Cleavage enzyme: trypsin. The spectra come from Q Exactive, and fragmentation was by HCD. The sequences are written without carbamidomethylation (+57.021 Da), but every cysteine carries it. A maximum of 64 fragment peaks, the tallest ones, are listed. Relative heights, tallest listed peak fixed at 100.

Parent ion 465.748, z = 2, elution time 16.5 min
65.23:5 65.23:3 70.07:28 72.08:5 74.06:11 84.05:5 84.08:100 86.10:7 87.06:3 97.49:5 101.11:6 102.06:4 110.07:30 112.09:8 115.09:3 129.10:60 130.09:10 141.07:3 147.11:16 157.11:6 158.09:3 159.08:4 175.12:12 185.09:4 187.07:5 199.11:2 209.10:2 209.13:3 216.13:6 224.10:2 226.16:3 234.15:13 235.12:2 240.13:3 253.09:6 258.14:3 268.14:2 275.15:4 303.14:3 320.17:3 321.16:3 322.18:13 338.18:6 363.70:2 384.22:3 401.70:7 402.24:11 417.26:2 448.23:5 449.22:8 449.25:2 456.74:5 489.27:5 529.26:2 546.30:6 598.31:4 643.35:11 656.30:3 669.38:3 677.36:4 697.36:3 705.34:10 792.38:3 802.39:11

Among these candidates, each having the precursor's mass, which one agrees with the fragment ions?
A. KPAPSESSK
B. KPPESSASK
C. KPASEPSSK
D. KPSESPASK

D fits best. Looking at matched b and y ions, we get 7 for A, 7 for B, 8 for C and 10 for D.

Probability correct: 0.99
Identified fragments: 147.11: y1, 234.15: y2, 402.24: y4, 489.27: y5, 705.34: y7, 802.39: y8, 401.70: y8²⁺, 226.16: b2, 529.26: b5, 697.36: b7, 129.10: y1-H2O, 130.09: y1-NH3, 216.13: y2-H2O, 384.22: y4-H2O, 209.13: b2-NH3, 101.11: a1, 456.74: parent-H2O²⁺, 70.07: Imm-P, 84.05: Imm-E-H2O, 84.08: Imm-K-NH3, 102.06: Imm-E